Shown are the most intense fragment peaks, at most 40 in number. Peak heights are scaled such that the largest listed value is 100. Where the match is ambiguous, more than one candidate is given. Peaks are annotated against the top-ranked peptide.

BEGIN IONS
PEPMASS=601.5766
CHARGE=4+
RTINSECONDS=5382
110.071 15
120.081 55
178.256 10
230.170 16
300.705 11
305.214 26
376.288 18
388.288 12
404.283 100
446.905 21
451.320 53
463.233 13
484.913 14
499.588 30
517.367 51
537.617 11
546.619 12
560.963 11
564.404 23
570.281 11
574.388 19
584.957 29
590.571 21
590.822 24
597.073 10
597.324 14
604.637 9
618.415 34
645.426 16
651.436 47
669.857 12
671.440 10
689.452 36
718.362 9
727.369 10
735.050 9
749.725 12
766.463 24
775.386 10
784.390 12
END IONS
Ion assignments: nothing assigned
Proposed peptides: unassigned
Neutral mass: 2402.277 Da

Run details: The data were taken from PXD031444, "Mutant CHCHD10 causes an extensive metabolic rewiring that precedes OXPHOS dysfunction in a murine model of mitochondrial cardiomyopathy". Source species: Mus musculus. Conditions of this sample: material: heart. The proteins underwent trypsin digestion. Spectra were recorded on Orbitrap Fusion Lumos using HCD fragmentation.